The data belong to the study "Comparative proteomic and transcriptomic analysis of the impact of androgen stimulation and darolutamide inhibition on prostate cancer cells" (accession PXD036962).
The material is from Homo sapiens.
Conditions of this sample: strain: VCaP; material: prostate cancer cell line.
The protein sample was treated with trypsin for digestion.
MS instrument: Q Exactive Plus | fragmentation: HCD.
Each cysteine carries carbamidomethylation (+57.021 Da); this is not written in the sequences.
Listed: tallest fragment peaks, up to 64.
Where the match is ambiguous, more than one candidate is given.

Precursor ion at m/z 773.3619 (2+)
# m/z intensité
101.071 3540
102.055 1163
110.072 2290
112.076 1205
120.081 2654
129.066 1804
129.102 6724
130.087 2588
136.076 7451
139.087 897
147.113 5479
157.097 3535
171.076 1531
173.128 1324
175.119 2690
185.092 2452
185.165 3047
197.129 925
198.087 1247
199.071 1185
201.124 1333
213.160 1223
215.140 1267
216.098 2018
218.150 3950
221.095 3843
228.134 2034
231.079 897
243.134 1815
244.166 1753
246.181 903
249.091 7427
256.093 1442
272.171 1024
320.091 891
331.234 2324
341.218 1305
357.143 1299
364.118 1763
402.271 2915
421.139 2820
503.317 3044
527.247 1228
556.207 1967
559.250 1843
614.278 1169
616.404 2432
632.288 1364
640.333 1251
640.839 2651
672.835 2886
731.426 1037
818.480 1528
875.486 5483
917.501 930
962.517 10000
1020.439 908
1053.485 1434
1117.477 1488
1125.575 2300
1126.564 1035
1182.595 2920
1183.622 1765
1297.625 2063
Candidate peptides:
- M[+15.9949]TDGYSGSDLTALAK (99%)
Chemical formula: C64H104N16O26S
Calculated monoisotopic mass: 1544.7028 Da
Bonds covered: 12 of 14
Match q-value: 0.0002
Source protein: Spastin (SPAST, Q9UBP0)
Position in protein: 540-554
Organism: Homo sapiens
Measured neutral mass: 1544.709 Da
Stretches of unproven order: M1-T2, G7-S8
Assignments:
129.102	y1-H2O
130.087	y1-NH3
136.076	Y immonium
147.113	y1
185.092	b2-CH4SO
197.129	int(LT-H2O)
201.124	y2-NH3
215.140	int(LT)
218.150	y2
221.095	a2
231.079	b2-H2O
249.091	b2
331.234	y3
357.143	b4-CH4SO
364.118	b3
402.271	y4
421.139	b4
503.317	y5
616.404	y6
731.426	y7
875.486	y9
962.517	y10
1125.575	y11
1182.595	y12
1297.625	y13